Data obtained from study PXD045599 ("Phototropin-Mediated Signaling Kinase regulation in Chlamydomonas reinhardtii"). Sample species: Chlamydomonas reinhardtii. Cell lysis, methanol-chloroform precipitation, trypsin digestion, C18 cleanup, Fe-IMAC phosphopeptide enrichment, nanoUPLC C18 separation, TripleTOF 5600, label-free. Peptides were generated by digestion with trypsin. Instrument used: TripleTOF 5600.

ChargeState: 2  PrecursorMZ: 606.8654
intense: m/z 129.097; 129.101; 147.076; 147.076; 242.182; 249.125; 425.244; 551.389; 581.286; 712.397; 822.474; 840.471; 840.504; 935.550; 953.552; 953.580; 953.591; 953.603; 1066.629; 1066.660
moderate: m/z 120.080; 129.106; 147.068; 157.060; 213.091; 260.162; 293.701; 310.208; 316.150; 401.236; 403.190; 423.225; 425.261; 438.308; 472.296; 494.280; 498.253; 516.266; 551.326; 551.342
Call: LKPVIDSSLIAG [firm, 99%]
Precursor mass error: +3.1 ppm; Protein's organism: Chlamydomonas reinhardtii; Measured neutral mass: 1211.716 Da
Peak assignments: 147.076 y2, 242.182 b2, 260.162 y3, 316.150 internal-IDS, 438.308 b4, 551.389 b5, 822.474 b8-H2O, 840.471 b8, 935.550 b9-H2O, 953.580 b9, 1066.660 b10